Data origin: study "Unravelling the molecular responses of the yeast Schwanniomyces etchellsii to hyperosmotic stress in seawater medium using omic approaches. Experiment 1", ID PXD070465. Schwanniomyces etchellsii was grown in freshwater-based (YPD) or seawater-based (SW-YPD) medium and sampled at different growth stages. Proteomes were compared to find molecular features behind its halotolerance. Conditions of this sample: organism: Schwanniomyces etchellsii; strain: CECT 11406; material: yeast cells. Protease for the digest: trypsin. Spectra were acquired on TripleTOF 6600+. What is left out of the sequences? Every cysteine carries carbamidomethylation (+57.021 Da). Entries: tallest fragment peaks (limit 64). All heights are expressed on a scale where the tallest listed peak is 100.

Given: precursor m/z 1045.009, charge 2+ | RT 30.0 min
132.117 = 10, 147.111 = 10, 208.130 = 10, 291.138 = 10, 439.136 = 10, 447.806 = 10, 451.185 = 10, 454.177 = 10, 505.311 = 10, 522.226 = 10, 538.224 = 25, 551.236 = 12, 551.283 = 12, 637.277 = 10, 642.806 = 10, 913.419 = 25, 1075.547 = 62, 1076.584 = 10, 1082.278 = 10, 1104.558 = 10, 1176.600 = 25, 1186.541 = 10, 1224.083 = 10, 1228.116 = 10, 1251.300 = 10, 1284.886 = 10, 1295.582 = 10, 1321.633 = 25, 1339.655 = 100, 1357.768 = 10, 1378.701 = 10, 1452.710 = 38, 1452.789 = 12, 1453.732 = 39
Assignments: 147.111 y1, 1075.547 y9, 1176.600 y10, 1339.655 y11, 1452.710 y12, 451.185 b4, 538.224 b5, 637.277 b6, 913.419 b8, 1321.633 y11-H2O
ID: FSTDSVIYTPLESTSQWK
Confidence: 90%
Modifications: none
Elemental formula: C95H141N21O32
Calculated monoisotopic mass: 2088.0052 Da
Matched intensity: 54%